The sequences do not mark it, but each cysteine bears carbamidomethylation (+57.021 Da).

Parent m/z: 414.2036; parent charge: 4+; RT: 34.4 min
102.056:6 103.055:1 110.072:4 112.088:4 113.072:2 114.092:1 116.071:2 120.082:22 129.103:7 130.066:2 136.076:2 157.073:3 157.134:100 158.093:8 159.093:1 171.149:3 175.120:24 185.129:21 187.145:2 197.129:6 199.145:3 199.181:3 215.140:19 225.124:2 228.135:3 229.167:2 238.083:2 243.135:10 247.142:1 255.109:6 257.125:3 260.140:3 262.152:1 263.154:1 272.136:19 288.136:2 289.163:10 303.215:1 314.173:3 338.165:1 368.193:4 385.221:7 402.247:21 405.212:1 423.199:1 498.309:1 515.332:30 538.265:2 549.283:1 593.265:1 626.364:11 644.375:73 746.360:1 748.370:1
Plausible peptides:
* TWESAFEEENKKR | 90%
PTMs: none; Formula: C72H108N20O25; Precursor error: +3.5 ppm; Intensity explained: 15%; Backbone bonds with an ion: 3 of 12; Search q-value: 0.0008; Source protein: DUF2715 domain-containing protein (FUT82_09755, A0A0B7GY70); Residues: 96-108; Neutral mass: 1652.785 Da; Order taken from the database: T1-W2, E3-K11
Labelled peaks: y1 (175.120); immonium F (120.082); y1-NH3 (158.093); immonium E (102.056); immonium R-NH3 (112.088); a2 (260.140); b2 (288.136); immonium W (159.093); y2 (303.215)

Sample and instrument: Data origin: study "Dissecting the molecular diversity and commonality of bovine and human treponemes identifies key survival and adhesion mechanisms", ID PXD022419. Sample details: material: cell pellet. The enzyme used for digestion was trypsin. The peptides were measured on Q Exactive.